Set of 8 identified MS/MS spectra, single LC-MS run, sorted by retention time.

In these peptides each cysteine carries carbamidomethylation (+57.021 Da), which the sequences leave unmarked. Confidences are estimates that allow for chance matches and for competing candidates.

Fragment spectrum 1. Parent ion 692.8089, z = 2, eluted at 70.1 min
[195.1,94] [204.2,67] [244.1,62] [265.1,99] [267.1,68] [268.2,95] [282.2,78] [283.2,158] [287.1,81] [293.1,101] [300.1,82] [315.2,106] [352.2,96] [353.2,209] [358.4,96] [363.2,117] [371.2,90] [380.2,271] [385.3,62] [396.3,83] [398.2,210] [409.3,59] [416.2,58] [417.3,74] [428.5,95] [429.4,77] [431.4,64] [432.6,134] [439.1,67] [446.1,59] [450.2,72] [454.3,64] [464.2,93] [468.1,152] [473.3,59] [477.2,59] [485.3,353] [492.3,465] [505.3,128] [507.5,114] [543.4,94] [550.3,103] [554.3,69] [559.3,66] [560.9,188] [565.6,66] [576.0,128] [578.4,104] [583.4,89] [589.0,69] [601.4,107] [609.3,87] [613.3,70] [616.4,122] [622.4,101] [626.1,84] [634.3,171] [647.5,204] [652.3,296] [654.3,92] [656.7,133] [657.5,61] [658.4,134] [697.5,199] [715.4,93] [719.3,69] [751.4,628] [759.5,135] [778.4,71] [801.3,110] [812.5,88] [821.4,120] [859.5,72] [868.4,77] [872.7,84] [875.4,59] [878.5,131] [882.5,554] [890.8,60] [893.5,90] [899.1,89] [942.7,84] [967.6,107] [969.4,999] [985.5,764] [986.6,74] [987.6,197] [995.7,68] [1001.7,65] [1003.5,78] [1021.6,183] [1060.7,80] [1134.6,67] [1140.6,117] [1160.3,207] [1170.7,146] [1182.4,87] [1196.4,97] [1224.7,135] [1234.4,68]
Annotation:
y9 969.4
y7 751.4
y8 882.5
y5 492.3
b6-H2O or y9(2+) 485.3
y6 652.3
b5-H2O 398.2
b11 1021.6
b7 or y6-H2O 634.3
b7-H2O 616.4
b8-H2O 715.4
b9 893.5
b11-H2O 1003.5
y2 204.2
b9-H2O 875.4
b5 416.2
Proposed peptides:
* GSASISMVCGACGK (confidence 99%)
Precursor neutral mass: 1383.603 Da

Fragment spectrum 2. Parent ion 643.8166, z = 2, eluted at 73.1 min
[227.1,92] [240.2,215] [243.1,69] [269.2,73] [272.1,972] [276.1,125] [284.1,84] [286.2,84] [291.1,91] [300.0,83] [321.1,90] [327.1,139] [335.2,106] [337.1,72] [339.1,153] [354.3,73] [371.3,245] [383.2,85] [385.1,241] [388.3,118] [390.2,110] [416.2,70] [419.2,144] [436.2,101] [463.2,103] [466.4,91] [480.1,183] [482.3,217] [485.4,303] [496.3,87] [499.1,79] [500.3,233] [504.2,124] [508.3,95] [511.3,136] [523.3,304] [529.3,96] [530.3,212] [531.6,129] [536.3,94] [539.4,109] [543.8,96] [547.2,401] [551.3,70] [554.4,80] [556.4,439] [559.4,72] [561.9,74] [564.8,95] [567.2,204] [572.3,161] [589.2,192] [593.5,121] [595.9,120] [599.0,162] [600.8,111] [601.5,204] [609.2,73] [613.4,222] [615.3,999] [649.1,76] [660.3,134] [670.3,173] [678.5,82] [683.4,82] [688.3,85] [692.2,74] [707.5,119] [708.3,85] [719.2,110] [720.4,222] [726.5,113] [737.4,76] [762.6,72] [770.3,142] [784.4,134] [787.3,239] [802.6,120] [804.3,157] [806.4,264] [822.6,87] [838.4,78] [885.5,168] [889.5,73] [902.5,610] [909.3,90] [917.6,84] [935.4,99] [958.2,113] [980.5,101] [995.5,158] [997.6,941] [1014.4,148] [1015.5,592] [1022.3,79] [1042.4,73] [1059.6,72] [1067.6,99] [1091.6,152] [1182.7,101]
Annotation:
b3 or y2 272.1
y8 902.5
y9 1015.5
y5 556.4
y4 485.4
y3 371.3
b4 385.1
y7 787.3
b5 500.3
b5-H2O 482.3
y8-NH3 885.5
b6 660.3
b8-H2O 784.4
y10(2+) 543.8
y9(2+) 508.3
y3-NH3 354.3
Proposed peptides:
* EAALDCAANVPR (confidence 99%)
Precursor neutral mass: 1285.619 Da

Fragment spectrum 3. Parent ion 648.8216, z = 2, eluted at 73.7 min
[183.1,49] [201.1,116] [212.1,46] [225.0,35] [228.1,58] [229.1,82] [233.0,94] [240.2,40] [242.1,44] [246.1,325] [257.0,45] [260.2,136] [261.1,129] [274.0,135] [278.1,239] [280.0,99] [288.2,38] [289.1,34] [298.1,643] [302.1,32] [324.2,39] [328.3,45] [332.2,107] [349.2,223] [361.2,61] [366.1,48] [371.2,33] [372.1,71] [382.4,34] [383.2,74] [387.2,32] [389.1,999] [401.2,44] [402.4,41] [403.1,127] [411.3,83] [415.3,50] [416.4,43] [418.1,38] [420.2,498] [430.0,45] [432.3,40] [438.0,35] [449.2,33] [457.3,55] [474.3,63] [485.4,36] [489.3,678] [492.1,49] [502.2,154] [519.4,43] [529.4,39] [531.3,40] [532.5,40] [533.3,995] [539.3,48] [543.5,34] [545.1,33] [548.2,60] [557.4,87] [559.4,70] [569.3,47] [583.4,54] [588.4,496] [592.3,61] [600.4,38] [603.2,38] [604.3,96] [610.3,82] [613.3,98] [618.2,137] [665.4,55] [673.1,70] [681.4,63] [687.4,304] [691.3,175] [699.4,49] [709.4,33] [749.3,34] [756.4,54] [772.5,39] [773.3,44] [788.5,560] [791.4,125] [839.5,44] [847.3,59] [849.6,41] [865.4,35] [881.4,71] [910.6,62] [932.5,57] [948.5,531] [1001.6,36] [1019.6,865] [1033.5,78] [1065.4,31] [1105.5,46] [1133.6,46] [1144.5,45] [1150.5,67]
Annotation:
y10 1019.6
y5 489.3
y8 788.5
y9 948.5
y6 588.4
y2 246.1
y7 687.4
b2 278.1
b3 349.2
b6-H2O 691.3
b2-H2O 260.2
b7-NH3 791.4
b3-NH3 332.2
b5 610.3
b10-H2O 1033.5
b11 1150.5
a6 681.4
b5-H2O 592.3
b8-H2O 847.3
b4-NH3 492.1
y11 1133.6
y4 432.3
y10-H2O 1001.6
b8 865.4
b6 709.4
Proposed peptides:
* YNACTVVGGEVK (confidence 99%)
Precursor neutral mass: 1295.629 Da

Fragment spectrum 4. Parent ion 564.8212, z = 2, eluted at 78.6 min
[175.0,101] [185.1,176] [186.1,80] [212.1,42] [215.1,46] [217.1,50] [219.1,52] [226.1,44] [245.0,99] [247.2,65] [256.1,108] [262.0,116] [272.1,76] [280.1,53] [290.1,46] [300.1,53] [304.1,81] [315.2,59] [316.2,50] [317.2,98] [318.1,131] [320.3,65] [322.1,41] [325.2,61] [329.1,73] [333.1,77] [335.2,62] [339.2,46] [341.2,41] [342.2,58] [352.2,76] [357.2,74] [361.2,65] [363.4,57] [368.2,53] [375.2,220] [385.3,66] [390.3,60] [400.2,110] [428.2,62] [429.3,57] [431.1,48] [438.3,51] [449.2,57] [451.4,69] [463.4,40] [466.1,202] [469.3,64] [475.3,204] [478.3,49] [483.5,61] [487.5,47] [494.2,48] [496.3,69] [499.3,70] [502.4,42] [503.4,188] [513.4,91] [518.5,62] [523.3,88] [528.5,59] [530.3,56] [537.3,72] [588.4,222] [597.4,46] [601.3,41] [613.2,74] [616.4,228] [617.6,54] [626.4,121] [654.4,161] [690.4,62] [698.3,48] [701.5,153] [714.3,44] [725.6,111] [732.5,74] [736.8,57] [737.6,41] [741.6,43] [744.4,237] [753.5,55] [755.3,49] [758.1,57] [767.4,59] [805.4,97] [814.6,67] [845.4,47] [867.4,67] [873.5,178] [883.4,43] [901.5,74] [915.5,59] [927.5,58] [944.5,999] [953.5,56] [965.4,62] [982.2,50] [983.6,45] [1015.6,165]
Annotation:
y8 944.5
y6 744.4
y5 616.4
y3 375.2
y4 503.4
y7 873.5
b2 185.1
y9 1015.6
b6 626.4
y2 262.0
b3 256.1
y2-NH3 245.0
b5 513.4
b8 867.4
y8-NH3 927.5
Proposed peptides:
* IAAEQLQLDK (confidence 99%)
Precursor neutral mass: 1127.628 Da

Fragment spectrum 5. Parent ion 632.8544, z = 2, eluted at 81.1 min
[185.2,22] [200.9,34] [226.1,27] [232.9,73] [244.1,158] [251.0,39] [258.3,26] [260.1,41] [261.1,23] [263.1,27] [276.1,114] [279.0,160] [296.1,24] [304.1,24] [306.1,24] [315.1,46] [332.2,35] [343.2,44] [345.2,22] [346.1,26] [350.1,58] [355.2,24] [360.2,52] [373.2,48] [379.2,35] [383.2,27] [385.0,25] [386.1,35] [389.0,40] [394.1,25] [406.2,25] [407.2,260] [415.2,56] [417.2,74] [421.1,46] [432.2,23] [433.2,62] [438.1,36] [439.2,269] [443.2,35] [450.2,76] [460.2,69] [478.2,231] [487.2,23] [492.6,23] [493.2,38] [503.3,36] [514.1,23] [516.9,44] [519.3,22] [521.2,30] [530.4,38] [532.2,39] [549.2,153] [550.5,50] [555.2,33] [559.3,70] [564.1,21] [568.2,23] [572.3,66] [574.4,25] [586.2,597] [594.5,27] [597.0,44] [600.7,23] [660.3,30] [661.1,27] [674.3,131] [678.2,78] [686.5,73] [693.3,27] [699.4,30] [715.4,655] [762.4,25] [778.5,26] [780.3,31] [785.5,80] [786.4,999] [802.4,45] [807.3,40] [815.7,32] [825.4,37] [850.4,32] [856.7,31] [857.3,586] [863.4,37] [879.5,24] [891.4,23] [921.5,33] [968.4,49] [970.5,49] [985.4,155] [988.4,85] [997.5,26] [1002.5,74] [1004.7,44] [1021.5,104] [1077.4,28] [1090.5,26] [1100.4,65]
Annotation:
y2 244.1
y9-NH3 985.4
y6 674.3
b9 1021.5
y7-NH3 785.5
y9 1002.5
b3 350.1
y7 802.4
y3 343.2
b3-H2O 332.2
y2-H2O 226.1
b2 263.1
Proposed peptides:
* FDSLKPAYVPK (confidence 90%)
Precursor neutral mass: 1263.694 Da

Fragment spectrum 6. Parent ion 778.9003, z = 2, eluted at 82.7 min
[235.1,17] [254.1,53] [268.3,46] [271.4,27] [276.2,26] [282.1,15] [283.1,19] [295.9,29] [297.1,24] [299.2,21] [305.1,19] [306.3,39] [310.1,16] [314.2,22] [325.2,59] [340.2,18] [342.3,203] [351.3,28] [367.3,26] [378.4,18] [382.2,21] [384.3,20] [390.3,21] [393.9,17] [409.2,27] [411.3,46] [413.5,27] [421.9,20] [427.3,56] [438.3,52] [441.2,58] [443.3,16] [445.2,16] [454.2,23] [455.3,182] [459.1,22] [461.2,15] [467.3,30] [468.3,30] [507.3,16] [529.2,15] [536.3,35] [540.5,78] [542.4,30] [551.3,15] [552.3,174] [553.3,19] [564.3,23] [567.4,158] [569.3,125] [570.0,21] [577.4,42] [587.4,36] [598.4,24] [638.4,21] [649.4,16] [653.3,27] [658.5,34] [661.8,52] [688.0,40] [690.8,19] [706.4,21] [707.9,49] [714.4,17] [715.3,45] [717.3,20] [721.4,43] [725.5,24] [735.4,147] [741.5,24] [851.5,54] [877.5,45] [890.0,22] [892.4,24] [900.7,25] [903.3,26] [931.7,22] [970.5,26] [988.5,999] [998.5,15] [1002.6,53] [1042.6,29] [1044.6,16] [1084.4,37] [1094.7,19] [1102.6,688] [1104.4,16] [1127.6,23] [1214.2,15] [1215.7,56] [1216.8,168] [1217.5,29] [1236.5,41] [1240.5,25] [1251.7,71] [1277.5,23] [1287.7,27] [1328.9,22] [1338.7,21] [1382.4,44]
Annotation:
y9 988.5
y10 1102.6
b4 342.3
b5 455.3
b6 569.3
b13 1251.7
b4-NH3 325.2
y11 1215.7
a5 427.3
b9 851.5
b3-NH3 254.1
b5-NH3 438.3
y13(2+) 707.9
y5 577.4
y2 306.3
y9-H2O 970.5
a4 314.2
a7 638.4
y6 706.4
Proposed peptides:
* AAQAINPNAEATVMR (confidence 99%)
Precursor neutral mass: 1555.786 Da

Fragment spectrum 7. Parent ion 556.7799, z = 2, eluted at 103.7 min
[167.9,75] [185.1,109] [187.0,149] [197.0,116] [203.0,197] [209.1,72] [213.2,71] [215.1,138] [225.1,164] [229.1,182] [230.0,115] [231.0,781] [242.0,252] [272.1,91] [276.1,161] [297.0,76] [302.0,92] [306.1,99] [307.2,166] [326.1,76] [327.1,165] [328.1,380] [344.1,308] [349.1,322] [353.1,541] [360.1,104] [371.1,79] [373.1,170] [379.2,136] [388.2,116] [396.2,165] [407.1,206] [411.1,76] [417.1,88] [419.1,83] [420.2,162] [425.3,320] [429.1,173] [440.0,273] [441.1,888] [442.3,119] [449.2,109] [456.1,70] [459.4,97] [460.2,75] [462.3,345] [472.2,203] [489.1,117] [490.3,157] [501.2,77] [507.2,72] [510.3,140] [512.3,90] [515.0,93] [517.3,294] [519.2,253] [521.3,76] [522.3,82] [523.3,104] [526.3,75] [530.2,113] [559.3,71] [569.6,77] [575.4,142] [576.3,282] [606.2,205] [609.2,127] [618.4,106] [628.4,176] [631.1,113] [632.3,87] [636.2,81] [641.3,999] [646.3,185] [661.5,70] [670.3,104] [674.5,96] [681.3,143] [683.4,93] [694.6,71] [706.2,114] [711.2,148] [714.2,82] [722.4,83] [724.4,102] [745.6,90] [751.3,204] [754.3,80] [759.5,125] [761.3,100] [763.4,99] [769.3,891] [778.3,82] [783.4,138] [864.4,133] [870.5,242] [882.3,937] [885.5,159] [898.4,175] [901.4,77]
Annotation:
y5 641.3
y7 882.3
y6 769.3
b2 231.0
b3 344.1
y3 407.1
y6-H2O 751.3
b4 472.2
a2 203.0
y2 276.1
y7-H2O 864.4
b6 706.2
b3-H2O 326.1
b2-H2O 213.2
b5 559.3
Proposed peptides:
* TELQSFMTR (confidence 99%)
Precursor neutral mass: 1111.545 Da

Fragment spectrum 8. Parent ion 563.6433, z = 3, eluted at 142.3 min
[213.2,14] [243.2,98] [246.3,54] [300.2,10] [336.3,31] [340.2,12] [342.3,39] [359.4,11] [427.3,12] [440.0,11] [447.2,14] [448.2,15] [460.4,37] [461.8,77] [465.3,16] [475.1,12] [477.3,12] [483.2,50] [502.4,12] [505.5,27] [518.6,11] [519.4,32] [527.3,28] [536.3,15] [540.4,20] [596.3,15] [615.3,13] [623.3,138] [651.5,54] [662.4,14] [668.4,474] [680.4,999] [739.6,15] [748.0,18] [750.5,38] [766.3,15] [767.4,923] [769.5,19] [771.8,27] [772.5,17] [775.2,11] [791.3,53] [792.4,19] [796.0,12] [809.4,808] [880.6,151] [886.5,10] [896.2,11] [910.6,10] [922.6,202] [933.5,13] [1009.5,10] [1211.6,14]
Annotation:
y6 680.4
b7 767.4
y7 809.4
b6 668.4
y8 922.6
b8 880.6
y5 623.3
y8(2+) 461.8
y2 246.3
b6-NH3 651.5
y7-H2O 791.3
b4 483.2
b7-NH3 750.5
y4 460.4
b3 336.3
b14(2+) 771.8
b9(2+) 505.5
b5 540.4
y7-H2O iso1 792.4
Proposed peptides:
* HVVFGQVLEGYDVVK (confidence 99%)
Precursor neutral mass: 1687.908 Da

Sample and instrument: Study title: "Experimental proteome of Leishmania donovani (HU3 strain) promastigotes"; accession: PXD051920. The biological material was derived from Leishmania donovani. Experimental condition: strain: HU3; material: promastigote cells; time: mid-logarithmic growth phase; medium: RPMI with 10% fetal bovine serum and hemin. enzyme=trypsin. The measurements were made on LTQ Orbitrap Velos. Fragment tolerance: 0.5 m/z.